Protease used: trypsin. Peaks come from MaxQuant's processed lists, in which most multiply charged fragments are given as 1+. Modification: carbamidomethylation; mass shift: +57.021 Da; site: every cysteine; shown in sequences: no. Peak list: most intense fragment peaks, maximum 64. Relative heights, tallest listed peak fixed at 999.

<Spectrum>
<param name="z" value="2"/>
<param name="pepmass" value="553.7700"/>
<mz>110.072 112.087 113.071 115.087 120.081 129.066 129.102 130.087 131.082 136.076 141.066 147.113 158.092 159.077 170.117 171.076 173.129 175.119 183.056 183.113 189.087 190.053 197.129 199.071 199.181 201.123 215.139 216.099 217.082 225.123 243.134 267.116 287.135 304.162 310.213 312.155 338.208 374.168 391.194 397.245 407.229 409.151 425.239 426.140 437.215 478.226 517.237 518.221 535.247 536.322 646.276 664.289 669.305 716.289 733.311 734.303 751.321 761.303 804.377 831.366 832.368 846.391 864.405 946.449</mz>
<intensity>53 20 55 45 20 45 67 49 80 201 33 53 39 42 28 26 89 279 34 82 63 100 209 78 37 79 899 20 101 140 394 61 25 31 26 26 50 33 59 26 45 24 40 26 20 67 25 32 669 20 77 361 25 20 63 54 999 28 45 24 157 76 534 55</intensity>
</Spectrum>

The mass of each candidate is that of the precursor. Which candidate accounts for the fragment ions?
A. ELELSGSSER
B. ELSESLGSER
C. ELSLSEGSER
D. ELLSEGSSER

It is D, ELLSEGSSER.

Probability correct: 99%
Assignments: y1 175.12; y2 304.16; y3 391.19; y4 478.23; y5 535.25; y6 664.29; y7 751.32; y8 864.41; b2 243.13; y1-NH3 158.09; y2-NH3 287.14; y3-NH3 374.17; y5-H2O 517.24; y5-NH3 518.22; y6-H2O 646.28; y7-H2O 733.31; y8-H2O 846.39; b2-H2O 225.12; b3-H2O 338.21; b4-H2O 425.24; a2 215.14; internal LS-CO 173.13; internal LS-H2O 183.11; internal SE-CO 189.09; internal SE-H2O 199.07; internal LS 201.12; internal SE 217.08; imm R-NH3 112.09